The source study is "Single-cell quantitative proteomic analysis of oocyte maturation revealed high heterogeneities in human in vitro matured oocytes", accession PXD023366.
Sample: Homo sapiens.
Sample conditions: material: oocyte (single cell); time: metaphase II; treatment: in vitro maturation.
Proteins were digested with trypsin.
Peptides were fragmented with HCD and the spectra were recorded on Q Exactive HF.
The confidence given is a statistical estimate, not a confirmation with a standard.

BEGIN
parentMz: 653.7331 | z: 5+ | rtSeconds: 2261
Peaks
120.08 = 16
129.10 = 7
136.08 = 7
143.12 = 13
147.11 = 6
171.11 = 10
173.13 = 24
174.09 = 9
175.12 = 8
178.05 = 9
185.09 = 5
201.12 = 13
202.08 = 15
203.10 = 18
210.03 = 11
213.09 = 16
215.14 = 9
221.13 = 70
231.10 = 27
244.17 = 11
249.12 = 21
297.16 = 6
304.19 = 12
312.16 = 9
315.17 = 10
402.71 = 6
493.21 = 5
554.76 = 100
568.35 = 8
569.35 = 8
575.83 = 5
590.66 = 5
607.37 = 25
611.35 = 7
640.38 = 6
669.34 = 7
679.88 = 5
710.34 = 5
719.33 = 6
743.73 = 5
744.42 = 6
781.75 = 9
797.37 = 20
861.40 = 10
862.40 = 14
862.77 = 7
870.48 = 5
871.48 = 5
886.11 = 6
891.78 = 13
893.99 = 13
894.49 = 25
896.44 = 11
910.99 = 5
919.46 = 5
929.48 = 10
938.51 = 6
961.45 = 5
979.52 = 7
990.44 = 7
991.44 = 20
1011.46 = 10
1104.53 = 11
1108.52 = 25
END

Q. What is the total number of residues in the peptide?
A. 29 residues long.

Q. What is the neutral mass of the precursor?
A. M = (m/z − 1.00728) × 5 = 3263.629 Da.

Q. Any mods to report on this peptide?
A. None.

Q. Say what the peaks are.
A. a2 = 221.13, y5 = 607.37, b2 = 249.12, immonium F = 120.08, y24 3+ = 891.78, y5 2+ = 304.19, y25 3+ = 929.48, int. LSN = 315.17, y21 3+ = 781.75, y1 = 175.12, immonium Y = 136.08, y11 2+ = 611.35, y17 2+ = 979.52, y23 3+ = 862.77, int. LSN-H2O = 297.16, y6 = 744.42, y8 = 938.51, y16 2+ = 910.99, y12 2+ = 679.88, y20 3+ = 743.73, y10 2+ = 575.83

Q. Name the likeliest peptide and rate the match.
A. TFTELSNENSALHEVYAHAVLGHHPHVVR, confident

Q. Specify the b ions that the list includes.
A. b2.